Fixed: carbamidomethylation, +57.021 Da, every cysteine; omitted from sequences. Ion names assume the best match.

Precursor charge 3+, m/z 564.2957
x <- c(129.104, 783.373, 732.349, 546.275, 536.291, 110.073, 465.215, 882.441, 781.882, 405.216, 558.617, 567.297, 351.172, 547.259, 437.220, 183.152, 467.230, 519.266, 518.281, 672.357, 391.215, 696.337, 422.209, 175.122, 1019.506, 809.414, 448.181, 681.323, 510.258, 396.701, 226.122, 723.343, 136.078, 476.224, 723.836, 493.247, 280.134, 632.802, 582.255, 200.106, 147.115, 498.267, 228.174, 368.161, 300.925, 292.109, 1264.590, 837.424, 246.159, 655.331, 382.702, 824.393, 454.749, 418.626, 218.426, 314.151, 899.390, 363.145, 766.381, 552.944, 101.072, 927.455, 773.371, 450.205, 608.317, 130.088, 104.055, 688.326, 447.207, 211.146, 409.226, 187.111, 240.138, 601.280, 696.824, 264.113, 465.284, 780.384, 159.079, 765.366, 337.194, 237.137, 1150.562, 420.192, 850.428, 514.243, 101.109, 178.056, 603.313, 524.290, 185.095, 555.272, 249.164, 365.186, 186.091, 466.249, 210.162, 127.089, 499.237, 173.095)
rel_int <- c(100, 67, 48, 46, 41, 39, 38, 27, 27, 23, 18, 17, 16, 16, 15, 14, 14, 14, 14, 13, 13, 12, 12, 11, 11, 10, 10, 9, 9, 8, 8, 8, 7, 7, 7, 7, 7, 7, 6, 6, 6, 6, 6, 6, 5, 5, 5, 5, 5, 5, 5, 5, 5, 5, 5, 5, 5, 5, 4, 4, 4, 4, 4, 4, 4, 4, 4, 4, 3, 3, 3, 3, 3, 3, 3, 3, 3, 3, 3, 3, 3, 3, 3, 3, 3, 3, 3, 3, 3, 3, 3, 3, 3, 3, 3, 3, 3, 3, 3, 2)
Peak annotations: 175.122 = y1 +R, 409.226 = y3 +AY, 567.297 = y5 +GT, 696.337 = y6 +E, 783.373 = y7 +S, 882.441 = y8 +V, 1019.506 = y9 +H, 510.258 = y9^2, 1150.562 = y10 +M, 1264.590 = y11 +N, 632.802 = y11^2, 696.824 = y12^2 +Q, 732.349 = y13^2 +A, 781.882 = y14^2 +V, 228.174 = b2 +KV, 672.357 = b6, 809.414 = b7 +H, 405.216 = b7^2, 454.749 = b8^2 +V, 498.267 = b9^2 +S, 391.215 = y3-18, 493.247 = y4-17, 765.366 = y7-18, 688.326 = y12-17^2, 723.343 = y13-18^2, 723.836 = y13-17^2, 773.371 = y14-17^2, 210.162 = b2-18, 211.146 = b2-17, 524.290 = b5-17, 655.331 = b6-17, 396.701 = b7-17^2, 101.109 = a1, 558.617 = precursor-17^3, 159.079 = internal-GT, 173.095 = internal-TA, 187.111 = internal-VS, 200.106 = internal-AQ, 237.137 = internal-HV, 314.151 = internal-AQN, 101.072 = imm Q, 104.055 = imm M, 110.073 = imm H, 136.078 = imm Y
Ranked matches:
#1 KVAQNMHVSEGTAYR	probable
Formula: C71H115N23O23S | Precursor mass error: +23.4 ppm | Protein match: CBS domain-containing protein (BTBSAS_10193, A0A1D2KCF5) | Residues: 25-39 | Protein's organism: Brochothrix thermosphacta | Neutral mass: 1689.865 Da | Stretches of unproven order: G11-T12, A13-Y14

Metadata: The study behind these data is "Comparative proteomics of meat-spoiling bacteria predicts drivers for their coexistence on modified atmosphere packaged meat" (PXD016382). Conditions of this sample: material: bacterial cells; medium: meat simulation medium; time: exponential growth phase. Protease used: trypsin. The instrument in this experiment was Q Exactive HF-X; ions were fragmented by HCD.